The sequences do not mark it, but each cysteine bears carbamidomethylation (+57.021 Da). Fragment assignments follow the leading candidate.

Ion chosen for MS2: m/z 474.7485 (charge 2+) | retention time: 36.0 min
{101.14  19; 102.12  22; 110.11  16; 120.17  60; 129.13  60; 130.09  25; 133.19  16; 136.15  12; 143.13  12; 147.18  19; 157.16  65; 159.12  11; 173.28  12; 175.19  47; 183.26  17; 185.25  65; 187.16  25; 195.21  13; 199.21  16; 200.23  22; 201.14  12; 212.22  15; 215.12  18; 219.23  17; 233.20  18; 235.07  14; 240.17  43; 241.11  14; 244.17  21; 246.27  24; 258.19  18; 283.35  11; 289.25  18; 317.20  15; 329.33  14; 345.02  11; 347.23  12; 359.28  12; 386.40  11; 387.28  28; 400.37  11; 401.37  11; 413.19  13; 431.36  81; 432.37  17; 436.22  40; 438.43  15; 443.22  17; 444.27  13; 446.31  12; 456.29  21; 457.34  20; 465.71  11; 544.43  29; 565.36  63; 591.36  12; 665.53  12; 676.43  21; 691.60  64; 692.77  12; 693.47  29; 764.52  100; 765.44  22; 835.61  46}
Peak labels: 175.19 -> y1 +R, 289.25 -> y3 +GG, 436.22 -> y4 +F, 565.36 -> y5 +E, 283.35 -> y5^2+, 693.47 -> y6 +Q, 347.23 -> y6^2+, 764.52 -> y7 +A, 835.61 -> y8 +A, 185.25 -> b2 +LA, 676.43 -> y6-NH3, 157.16 -> a2 or y1-H2O, 120.17 -> Imm-F, 765.44 -> y7 iso1
Possible identities: {"LAAQEFGGR": 0.99}
Calculated mass: 947.4825 Da; Share of listed intensity explained: 38%; Bonds covered: 7 of 8; Protein's organism: Deinococcus radiodurans

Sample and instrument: The digest was prepared with trypsin. The fragmentation method was HCD. Fragment masses are of low resolution, good to about 0.5 m/z.